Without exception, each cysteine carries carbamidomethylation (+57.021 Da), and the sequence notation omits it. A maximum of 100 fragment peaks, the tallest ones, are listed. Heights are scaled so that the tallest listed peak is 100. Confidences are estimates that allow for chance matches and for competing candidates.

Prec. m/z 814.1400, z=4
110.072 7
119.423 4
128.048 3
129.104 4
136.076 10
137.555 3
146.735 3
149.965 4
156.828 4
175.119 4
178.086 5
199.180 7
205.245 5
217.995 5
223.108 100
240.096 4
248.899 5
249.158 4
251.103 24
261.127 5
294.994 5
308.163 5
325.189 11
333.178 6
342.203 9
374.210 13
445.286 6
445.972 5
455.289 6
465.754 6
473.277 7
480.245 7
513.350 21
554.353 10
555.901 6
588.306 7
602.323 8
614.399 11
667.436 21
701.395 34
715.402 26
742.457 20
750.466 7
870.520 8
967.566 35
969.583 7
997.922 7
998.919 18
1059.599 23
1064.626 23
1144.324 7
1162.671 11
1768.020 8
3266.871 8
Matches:
#1 SYSGIEYHLYHYDHDN[Deamidated]PPPPQQTPLRK	45%
#2 SYSGIEYHLYHYDHDNPPPPQQTPLRK picked at isotope +1	45%
Protein: Peregrin (BRPF1, P55201); Location: 34-60; Species: Homo sapiens; Precursor neutral mass: 3252.531 Da
What each peak is for the leading candidate: 513.350 -> y4; 614.399 -> y5; 742.457 -> y6; 870.520 -> y7; 967.566 -> y8; 1064.626 -> y9; 251.103 -> b2; 129.104 -> y1-H2O; 223.108 -> a2; 110.072 -> H immonium; 136.076 -> Y immonium

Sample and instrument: The sample derives from Homo sapiens. Sample details: strain: HEK293T; material: cells; method: Q Exactive, data-dependent MS/MS. Enzyme: trypsin. Fragmentation technique: HCD.